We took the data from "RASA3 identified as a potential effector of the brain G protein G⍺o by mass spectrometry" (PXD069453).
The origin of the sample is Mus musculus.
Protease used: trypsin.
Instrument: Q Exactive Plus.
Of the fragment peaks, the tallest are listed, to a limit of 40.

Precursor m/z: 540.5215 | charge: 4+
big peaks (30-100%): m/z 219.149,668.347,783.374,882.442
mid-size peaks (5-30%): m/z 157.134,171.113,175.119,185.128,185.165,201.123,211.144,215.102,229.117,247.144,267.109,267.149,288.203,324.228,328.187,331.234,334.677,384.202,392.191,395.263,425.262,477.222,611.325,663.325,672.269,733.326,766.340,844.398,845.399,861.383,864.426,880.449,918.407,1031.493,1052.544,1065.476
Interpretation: VFFVHEGYQGLVDGGEHIR (confidence 0.99)
Modifications: none; Chemical formula: C99H143N27O28; Mass error: -1.2 ppm; Explained intensity: 65%; Backbone bonds with an ion: 9 of 18; Source protein: ATP-dependent 6-phosphofructokinase, muscle type (Pfkm, P47857); Protein positions: 48-66; Taxon: Mus musculus; Precursor neutral mass: 2158.057 Da; Order not shown by the fragments: V1-F2, F3-Q9, G10-L11, G15-E16
Explained peaks:
ion	m/z
y7	783.374
y6	668.347
a2	219.149
y8	882.442
y1	175.119
b2	247.144
y3	425.262
y6++	334.677
y2	288.203
y10	1052.544
y7++	392.191
y5	611.325
int. LVD	328.187
int. HE	267.109
y7-NH3	766.340
int. FVH	384.202
int. GL	171.113
y8-H2O	864.426
int. VD	215.102